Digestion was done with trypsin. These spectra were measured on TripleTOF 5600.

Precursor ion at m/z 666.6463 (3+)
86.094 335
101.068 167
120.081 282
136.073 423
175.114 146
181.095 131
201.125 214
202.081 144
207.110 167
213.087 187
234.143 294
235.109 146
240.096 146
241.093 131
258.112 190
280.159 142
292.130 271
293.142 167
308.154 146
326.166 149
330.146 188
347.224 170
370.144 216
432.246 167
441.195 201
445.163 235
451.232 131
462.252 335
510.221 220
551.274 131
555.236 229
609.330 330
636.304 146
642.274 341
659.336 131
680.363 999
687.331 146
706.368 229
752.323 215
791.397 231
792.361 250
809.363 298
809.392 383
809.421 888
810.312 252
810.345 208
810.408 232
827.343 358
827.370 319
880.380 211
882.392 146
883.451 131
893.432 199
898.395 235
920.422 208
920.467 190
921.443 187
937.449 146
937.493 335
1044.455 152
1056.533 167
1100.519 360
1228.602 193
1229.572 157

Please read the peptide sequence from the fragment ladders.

The neutral mass of the precursor (m/z 666.6463, 3+) is 1996.917 Da.

y series (read from the C-terminus; start 19.018, water plus a proton):
y2 234.143: +215.125 = a gap, perhaps K + S
y3 347.224: +113.081 = L/I
y4 462.252: +115.028 = D
y5 609.330: +147.078 = F
y6 680.363: +71.033 = A
y7 809.392: +129.029 = E
y8 937.449: +128.057 = Q
y9 1100.519: +163.070 = Y
MH+ minus the last y ion: 897.41 = an unread stretch

b ladder (N-terminus first), start = proton (1.007):
b2 213.087: +212.080 = a gap, perhaps D + P
b3 326.166: +113.079 = L/I
b4 441.195: +115.029 = D
b5 555.236: +114.041 = N
b6 642.274: +87.038 = S
b8 827.343: +185.069 = a gap, perhaps A + N, or G + Q
b9 898.395: +71.052 = A

That gives <212.080>LDNS<185.069>AYQEAFDL<215.125>; these steps do not settle the rest. L = Leu or Ile.

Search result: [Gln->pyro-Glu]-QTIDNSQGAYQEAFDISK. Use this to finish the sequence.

212.080 = [Gln->pyro-Glu]-QT (calculated 212.080)
185.069 = QG (calculated 185.080)
215.125 = SK (calculated 215.127)
Total: 1996.901 Da calculated, 1996.917 Da from the precursor.

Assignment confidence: 90%
Interpreted peaks: 680.363 y6; 136.073 Imm-Y; 809.392 y7; 1100.519 y9; 827.343 b8; 642.274 b6; 86.094 Imm-L/I; 462.252 y4; 609.330 y5; 234.143 y2; 120.081 Imm-F; 810.312 b8-NH3; 792.361 y7-NH3; 445.163 internal DNSQ; 898.395 b9; 791.397 y7-H2O; 555.236 b5; 752.323 b7-H2O; 880.380 b9-H2O; 920.422 y8-NH3; 441.195 b4; 893.432 y16^2; 1228.602 y11; 213.087 b2; 347.224 y3; 326.166 b3; 308.154 b3-H2O; 937.449 y8; 202.081 internal NS